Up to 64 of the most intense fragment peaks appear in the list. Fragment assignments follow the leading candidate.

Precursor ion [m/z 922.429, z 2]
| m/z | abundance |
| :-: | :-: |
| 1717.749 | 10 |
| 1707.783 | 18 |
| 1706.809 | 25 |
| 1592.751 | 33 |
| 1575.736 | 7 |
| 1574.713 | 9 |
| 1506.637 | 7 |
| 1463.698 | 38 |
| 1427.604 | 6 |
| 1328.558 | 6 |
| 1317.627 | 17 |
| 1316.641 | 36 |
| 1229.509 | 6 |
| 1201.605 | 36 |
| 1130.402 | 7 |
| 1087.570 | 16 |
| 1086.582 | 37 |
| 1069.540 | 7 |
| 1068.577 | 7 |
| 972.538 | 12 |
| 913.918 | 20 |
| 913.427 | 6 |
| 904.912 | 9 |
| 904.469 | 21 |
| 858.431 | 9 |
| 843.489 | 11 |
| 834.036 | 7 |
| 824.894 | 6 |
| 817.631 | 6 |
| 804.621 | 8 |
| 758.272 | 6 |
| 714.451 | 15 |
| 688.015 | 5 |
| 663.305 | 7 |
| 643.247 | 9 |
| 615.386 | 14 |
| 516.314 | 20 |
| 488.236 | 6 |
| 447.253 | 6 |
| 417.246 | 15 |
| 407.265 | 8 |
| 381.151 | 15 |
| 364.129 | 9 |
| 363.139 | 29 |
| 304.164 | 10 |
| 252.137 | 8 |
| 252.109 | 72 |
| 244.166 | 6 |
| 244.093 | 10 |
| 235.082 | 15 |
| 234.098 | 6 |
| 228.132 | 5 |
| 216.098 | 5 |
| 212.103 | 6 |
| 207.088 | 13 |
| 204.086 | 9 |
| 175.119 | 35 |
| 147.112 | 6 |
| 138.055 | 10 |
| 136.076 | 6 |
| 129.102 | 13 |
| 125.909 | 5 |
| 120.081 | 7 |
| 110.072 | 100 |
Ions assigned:
110.072 → immonium H
120.081 → immonium F
175.119 → y1
216.098 → internal NE-CO
234.098 → b2-H2O
235.082 → b2-NH3
244.093 → internal NE
252.109 → b2
304.164 → y2
363.139 → b3-H2O
364.129 → b3-NH3
381.151 → b3
417.246 → y3
516.314 → y4
615.386 → y5
643.247 → b5
714.451 → y6
758.272 → b6
843.489 → y7
913.427 → prec-H2O++
913.918 → prec-NH3++
972.538 → y8
1068.577 → y9-H2O
1069.540 → y9-NH3
1086.582 → y9
1130.402 → b9
1201.605 → y10
1316.641 → y11
1328.558 → b11
1427.604 → b12
1463.698 → y12
1574.713 → y13-H2O
1575.736 → y13-NH3
1592.751 → y13
1706.809 → y14
Top candidate: HNEFDDNEEVVVIER, 0.99
Share of listed intensity explained: 73% | Bonds covered: 14 of 14 | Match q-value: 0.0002 | Protein: Chromosome segregation ATPase (VC_1423, Q9KS38) | Location: 4-18 | Protein's organism: Vibrio cholerae | Order not shown by the fragments: none

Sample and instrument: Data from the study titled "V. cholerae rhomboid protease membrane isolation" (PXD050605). The sample under study is from Vibrio cholerae O1 biovar El Tor str. N16961. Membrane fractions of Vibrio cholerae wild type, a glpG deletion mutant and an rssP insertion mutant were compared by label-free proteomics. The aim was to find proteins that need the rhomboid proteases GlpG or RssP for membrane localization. Sample details: strain: N16961; material: membrane fraction; fraction: gel band 10. The digestion used trypsin. The mass spectrometer used for acquisition was Orbitrap Fusion Lumos.